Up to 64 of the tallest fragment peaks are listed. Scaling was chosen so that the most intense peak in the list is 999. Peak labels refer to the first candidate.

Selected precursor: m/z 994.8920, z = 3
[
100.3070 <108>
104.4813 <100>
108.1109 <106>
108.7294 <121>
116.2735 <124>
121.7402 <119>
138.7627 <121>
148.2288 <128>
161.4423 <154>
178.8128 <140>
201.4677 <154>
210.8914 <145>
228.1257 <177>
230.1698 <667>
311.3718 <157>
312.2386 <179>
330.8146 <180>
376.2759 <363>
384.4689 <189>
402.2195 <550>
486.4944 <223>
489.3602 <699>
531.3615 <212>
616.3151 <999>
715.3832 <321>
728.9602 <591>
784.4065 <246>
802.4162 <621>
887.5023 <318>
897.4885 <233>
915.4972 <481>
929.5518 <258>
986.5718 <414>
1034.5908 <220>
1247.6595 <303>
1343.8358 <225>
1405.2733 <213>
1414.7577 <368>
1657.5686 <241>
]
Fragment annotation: [(376.2759, "y1 +K[TMT6plex]"), (489.3602, "y2 +I"), (929.5518, "y6"), (986.5718, "y7 +G"), (1343.8358, "y8 +K[TMT6plex]"), (728.9602, "y9++ +L"), (1034.5908, "y15++"), (402.2195, "b2 +[TMT6plex]-GD"), (616.3151, "b4 +VD"), (715.3832, "b5 +V"), (802.4162, "b6 +S"), (915.4972, "b7 +L"), (1247.6595, "b20++"), (784.4065, "b6-H2O"), (897.4885, "b7-H2O"), (887.5023, "a7"), (230.1698, "cleaved tag")]
Proposed peptide: [TMT6plex]-GDVDVSLPNVEGDLK[TMT6plex]GPEVDIK[TMT6plex]
How sure: 0.50
Also possible: [TMT6plex]-GDVDVSLPNVEGDLK[TMT6plex]GPEVDLK[TMT6plex] 0.50
Leucine and isoleucine cannot be told apart here.

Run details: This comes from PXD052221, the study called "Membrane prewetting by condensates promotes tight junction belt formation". Sampled organism(s): Canis lupus familiaris. Sample details: strain: MDCK-II. The peptides come from proteins digested with trypsin. Spectra were acquired on Orbitrap Fusion Lumos.